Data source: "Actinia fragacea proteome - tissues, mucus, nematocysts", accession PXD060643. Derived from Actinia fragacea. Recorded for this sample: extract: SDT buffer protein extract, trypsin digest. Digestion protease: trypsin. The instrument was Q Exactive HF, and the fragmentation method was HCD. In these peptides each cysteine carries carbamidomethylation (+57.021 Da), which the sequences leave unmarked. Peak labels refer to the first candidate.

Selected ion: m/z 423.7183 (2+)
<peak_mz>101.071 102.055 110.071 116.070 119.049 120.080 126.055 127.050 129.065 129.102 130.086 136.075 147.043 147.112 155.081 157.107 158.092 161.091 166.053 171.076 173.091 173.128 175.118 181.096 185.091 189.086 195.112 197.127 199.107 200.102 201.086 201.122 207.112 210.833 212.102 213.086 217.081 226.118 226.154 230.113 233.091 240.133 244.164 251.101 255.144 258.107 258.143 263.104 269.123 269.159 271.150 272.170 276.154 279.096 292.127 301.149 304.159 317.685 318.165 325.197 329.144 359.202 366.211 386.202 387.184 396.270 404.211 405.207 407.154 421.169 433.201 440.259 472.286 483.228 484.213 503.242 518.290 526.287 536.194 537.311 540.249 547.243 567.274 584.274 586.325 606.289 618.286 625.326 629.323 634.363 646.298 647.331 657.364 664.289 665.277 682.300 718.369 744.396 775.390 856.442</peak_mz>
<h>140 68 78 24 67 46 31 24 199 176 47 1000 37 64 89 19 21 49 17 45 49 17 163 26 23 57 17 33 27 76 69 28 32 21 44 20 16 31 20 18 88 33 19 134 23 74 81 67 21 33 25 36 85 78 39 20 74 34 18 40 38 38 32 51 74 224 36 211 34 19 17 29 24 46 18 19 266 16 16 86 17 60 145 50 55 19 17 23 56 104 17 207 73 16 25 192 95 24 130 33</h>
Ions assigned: 175.118: y1, 304.159: y2, 405.207: y3, 518.290: y4, 647.331: y5, 718.369: y6, 775.390: y7, 129.065: b2, 200.102: b3, 329.144: b4, 157.107: y1-H2O, 158.092: y1-NH3, 629.323: y5-H2O, 101.071: a2, 301.149: a4, 258.107: internal GAE, 102.055: immonium E
Possible identities:
* AGAEITER, probability 99%
Cleavages seen: 7 of 7
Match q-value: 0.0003
Protein: Uncharacterized protein LOC116298688 (LOC116298688, A0A6P8I579)
Precursor neutral mass: 845.422 Da